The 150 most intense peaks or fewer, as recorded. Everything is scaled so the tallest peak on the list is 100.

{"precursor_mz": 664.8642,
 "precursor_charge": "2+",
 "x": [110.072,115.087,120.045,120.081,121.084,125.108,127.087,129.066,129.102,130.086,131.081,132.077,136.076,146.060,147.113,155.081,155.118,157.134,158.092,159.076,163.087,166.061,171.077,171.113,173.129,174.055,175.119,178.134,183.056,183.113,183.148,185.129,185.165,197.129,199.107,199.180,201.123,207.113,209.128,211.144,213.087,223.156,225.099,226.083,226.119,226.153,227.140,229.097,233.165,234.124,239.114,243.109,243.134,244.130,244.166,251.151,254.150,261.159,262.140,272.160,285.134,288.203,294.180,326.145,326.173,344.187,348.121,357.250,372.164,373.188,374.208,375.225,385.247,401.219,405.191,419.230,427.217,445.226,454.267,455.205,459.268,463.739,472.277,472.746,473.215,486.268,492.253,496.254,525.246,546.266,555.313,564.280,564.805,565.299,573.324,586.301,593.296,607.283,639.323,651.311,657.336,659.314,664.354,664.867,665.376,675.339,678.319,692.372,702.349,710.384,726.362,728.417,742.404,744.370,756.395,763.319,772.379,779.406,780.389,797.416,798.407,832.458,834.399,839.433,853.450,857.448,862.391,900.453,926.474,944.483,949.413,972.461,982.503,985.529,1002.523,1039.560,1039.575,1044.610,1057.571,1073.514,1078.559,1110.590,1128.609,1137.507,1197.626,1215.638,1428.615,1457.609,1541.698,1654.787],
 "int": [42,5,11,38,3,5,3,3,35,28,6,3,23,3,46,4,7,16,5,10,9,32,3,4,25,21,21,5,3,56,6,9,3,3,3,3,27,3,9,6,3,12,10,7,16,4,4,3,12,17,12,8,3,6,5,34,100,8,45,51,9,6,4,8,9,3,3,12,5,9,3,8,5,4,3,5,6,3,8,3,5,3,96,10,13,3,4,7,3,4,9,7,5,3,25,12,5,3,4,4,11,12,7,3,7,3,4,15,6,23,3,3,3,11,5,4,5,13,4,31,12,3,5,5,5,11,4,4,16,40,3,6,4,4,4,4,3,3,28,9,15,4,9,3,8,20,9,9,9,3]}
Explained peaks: 147.11 [y1]; 262.14 [y2]; 375.23 [y3]; 472.28 [y4]; 573.32 [y5]; 710.38 [y6]; 797.42 [y7]; 944.48 [y8]; 472.75 [y8 2+]; 1057.57 [y9]; 1128.61 [y10]; 564.81 [y10 2+]; 1215.64 [y11]; 201.12 [b2]; 272.16 [b3]; 385.25 [b4]; 857.45 [b8]; 129.10 [y1-H2O]; 130.09 [y1-NH3]; 244.13 [y2-H2O]; 454.27 [y4-H2O]; 555.31 [y5-H2O]; 692.37 [y6-H2O]; 779.41 [y7-H2O]; 780.39 [y7-NH3]; 926.47 [y8-H2O]; 463.74 [y8-H2O 2+]; 1039.56 [y9-H2O]; 1110.59 [y10-H2O]; 1197.63 [y11-H2O]; 183.11 [b2-H2O]; 254.15 [b3-H2O]; 839.43 [b8-H2O]; 173.13 [a2]; 244.17 [a3]; 357.25 [a4]; 664.87 [parent 2+]; 131.08 [internal SA-CO]; 157.13 [internal AL-CO]; 159.08 [internal SA]; 171.11 [internal TP-CO]; 183.15 [internal PL-CO]; 185.13 [internal AL]; 199.11 [internal TP]; 211.14 [internal PL]; 225.10 [internal SH]; 233.17 [internal LF-CO]; 239.11 [internal HT]; 261.16 [internal LF]; 326.15 [internal SHT]; 326.17 [internal PLD]; 372.16 [internal FSH]; 419.23 [internal SALF]; 427.22 [internal TPLD]; 473.22 [internal FSHT]; 110.07 [imm(H)]; 120.08 [imm(F)]; 121.08 [imm(F) isotope]
Peptide call: LSALFSHTPLDK
How sure: very strong
Close rivals: none close
PTMs: none; Theoretical neutral mass: 1327.7136 Da; Precursor mass error: +0.2 ppm; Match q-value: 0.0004

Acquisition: Species in the dataset: Spodoptera frugiperda and Trichoplusia ni. The sample: strain: Sf21; material: cells; extract: tryptic peptides, high pH reversed-phase prefractionated; method: MaxQuant Andromeda peak list, HCD FTMS. The protease used was trypsin. Fragment m/z values are singly charged equivalents where a charge could be assigned, and as recorded otherwise.